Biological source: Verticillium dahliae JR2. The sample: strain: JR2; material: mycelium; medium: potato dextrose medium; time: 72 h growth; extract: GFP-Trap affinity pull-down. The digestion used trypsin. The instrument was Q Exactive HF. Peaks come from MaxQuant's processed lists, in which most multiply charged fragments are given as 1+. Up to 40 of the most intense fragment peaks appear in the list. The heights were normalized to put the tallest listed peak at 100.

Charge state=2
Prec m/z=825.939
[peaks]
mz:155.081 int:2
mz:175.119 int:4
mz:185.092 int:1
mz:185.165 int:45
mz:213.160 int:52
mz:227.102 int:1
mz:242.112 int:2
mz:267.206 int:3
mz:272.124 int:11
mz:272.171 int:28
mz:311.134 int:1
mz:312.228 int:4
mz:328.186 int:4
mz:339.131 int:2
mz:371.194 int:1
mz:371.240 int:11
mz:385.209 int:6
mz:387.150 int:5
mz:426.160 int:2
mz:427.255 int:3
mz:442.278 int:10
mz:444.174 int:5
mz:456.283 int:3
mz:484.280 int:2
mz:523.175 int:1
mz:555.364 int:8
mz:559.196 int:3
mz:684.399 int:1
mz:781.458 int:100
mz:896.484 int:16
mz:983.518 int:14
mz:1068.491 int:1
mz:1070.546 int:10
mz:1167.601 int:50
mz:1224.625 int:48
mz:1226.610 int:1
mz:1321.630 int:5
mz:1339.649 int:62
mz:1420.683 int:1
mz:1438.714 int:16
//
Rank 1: VLVDGPSSDPELAVPR
Est. probability: 99%
PTMs: none | Intensity explained: 96% | Bond coverage: 14 of 15 | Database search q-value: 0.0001 | Neutral mass: 1649.863 Da | Stretches of unproven order: V1-L2
Identified fragments: 155.081 -> int(GP), 175.119 -> y1+, 185.092 -> int(PS), 185.165 -> a2+, 213.160 -> b2+, 227.102 -> int(PE), 242.112 -> int(GPS), 272.124 -> int(VDG), 272.171 -> y2+, 312.228 -> b3+, 328.186 -> int(LVD), 371.240 -> y3+, 385.209 -> int(LVDG), 387.150 -> int(PSSD), 427.255 -> b4+, 442.278 -> y4+, 456.283 -> a5+, 484.280 -> b5+, 555.364 -> y5+, 684.399 -> y6+, 781.458 -> y7+, 896.484 -> y8+, 983.518 -> y9+, 1070.546 -> y10+, 1167.601 -> y11+, 1224.625 -> y12+, 1321.630 -> y13-H2O+, 1339.649 -> y13+, 1438.714 -> y14+